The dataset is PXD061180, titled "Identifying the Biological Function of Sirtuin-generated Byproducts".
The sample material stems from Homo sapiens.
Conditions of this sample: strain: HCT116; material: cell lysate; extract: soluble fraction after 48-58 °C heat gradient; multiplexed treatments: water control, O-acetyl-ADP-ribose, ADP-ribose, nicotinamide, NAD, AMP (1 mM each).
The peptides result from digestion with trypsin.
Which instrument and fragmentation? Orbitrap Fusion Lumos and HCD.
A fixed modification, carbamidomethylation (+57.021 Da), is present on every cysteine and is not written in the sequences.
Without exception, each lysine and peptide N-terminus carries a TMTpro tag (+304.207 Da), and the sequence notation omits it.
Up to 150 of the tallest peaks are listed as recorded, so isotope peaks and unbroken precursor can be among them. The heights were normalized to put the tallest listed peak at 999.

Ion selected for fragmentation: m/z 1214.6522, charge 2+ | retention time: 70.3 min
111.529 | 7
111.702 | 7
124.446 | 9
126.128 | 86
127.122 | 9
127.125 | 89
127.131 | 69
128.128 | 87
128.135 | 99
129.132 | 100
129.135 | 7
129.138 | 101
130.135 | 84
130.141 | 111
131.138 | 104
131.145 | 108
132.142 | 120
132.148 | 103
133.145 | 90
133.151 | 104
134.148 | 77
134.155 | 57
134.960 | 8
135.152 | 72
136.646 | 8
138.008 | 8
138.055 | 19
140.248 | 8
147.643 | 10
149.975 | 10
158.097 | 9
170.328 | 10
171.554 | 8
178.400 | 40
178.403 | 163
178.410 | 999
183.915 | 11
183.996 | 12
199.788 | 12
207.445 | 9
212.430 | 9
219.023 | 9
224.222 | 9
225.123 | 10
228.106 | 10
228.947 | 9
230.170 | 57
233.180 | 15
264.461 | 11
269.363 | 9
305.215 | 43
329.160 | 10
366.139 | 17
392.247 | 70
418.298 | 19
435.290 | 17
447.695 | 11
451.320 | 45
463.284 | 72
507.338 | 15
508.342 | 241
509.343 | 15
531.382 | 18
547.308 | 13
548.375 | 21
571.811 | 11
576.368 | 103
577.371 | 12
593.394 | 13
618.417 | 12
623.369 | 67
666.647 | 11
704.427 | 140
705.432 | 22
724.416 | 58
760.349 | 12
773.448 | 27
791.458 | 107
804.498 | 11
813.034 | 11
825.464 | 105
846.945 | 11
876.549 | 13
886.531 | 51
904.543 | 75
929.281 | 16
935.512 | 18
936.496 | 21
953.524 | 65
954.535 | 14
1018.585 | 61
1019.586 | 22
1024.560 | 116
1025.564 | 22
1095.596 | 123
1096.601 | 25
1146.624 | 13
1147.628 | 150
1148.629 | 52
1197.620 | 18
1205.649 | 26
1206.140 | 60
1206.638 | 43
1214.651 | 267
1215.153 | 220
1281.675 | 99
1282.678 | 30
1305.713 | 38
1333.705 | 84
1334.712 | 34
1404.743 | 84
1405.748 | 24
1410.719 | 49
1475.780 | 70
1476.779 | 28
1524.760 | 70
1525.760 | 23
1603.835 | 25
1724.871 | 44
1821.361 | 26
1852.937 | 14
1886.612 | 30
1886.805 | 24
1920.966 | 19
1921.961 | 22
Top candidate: SALQSINEWAAQTTDGK (near certain)
Modified residues: only the fixed ones
Elemental formula: C93[13C]14H172N24[15N]4O35
Calculated mass: 2427.2891 Da
Backbone bonds with an ion: 16 of 16
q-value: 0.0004
From protein: Serpin H1 (SERPINH1, P50454)
Location: 168-184
Protein's organism: Homo sapiens
Observed mass: 2427.290 Da
Stretches of unproven order: none
Explained peaks: y1+ = 451.320, y2+ = 508.342, y3+ = 623.369, y4+ = 724.416, y5+ = 825.464, y6+ = 953.524, y7+ = 1024.560, y8+ = 1095.596, y9+ = 1281.675, y10+ = 1410.719, y11+ = 1524.760, y13+ = 1724.871, y14+ = 1852.937, b1+ = 392.247, b2+ = 463.284, b3+ = 576.368, b4+ = 704.427, b5+ = 791.458, b6+ = 904.543, b7+ = 1018.585, b8+ = 1147.628, b9+ = 1333.705, b10+ = 1404.743, b11+ = 1475.780, b12+ = 1603.835, b15+ = 1920.966, y6-H2O+ = 935.512, y6-NH3+ = 936.496, b5-H2O+ = 773.448, b6-H2O+ = 886.531, a2+ = 435.290, a3+ = 548.375, a6+ = 876.549, a9+ = 1305.713, p-H2O++ = 1205.649, p-NH3++ = 1206.140, p++ = 1214.651, int WAA = 329.160, cleaved tag = 305.215, reporter = 126.128, reporter = 127.122, reporter = 127.125, reporter = 127.131, reporter = 128.128, reporter = 128.135, reporter = 129.132, reporter = 129.135, reporter = 129.138, reporter = 130.135, reporter = 130.141, reporter = 131.138, reporter = 131.145, reporter = 132.142, reporter = 132.148, reporter = 133.145, reporter = 133.151, reporter = 134.148, reporter = 134.155, reporter = 135.152, y2+ 13C = 509.343, b3+ 13C = 577.371, b4+ 13C = 705.432, y6+ 13C = 954.535, b7+ 13C = 1019.586, y7+ 13C = 1025.564, y8+ 13C = 1096.601, b8+ 13C = 1148.629, p-NH3++ 13C = 1206.638, p++ 13C = 1215.153, y9+ 13C = 1282.678, b9+ 13C = 1334.712, b10+ 13C = 1405.748, b11+ 13C = 1476.779, y11+ 13C = 1525.760, b15+ 13C = 1921.961